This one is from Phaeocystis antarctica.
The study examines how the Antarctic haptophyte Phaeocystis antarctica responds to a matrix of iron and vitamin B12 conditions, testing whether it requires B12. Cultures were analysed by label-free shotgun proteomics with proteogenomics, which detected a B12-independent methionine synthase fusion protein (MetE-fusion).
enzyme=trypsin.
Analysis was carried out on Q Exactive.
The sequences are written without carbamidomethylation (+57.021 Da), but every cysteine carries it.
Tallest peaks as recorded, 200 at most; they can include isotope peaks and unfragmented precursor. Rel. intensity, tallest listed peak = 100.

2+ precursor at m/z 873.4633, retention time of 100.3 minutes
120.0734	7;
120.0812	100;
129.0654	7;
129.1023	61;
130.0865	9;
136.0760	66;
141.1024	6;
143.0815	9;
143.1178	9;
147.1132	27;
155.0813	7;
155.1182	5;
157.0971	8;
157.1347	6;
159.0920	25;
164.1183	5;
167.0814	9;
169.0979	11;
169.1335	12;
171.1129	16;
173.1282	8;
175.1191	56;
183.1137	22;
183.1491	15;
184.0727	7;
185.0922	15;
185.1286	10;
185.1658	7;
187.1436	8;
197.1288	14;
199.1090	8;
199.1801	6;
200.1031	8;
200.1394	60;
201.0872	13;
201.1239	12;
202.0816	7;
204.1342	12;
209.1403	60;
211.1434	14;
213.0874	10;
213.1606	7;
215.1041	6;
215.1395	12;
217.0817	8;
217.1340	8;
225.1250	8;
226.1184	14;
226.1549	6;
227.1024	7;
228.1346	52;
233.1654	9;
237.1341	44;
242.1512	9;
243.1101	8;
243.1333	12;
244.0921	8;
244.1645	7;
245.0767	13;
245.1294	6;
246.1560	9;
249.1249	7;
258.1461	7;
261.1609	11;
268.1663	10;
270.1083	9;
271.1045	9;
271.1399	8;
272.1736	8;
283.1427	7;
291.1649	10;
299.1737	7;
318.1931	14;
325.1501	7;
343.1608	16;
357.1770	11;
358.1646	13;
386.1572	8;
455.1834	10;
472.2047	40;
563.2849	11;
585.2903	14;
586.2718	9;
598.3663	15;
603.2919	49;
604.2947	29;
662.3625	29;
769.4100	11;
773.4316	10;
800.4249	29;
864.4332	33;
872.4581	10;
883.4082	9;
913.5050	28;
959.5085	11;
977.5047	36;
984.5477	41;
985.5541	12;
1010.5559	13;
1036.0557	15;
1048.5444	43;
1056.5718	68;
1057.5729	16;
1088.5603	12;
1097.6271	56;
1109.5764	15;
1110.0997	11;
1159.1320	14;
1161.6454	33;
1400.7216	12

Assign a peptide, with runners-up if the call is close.
NIDEILALSDGLM(+15.99)VAR
Probability: 0.99

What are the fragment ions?
175.1191 (y1), 200.1394 (a2), 228.1346 (b2), 246.1560 (y2), 325.1501 (b3-H2O), 343.1608 (b3), 455.1834 (b4-NH3), 472.2047 (b4), 585.2903 (b5), 598.3663 (y6-CH4SO), 662.3625 (y6), 769.4100 (b7), 800.4249 (y8-CH4SO), 864.4332 (y8), 913.5050 (y9-CH4SO), 959.5085 (y9-H2O), 977.5047 (y9), 984.5477 (y10-CH4SO), 985.5541 (y10-CH4SO+i), 1048.5444 (y10), 1097.6271 (y11-CH4SO), 1161.6454 (y11)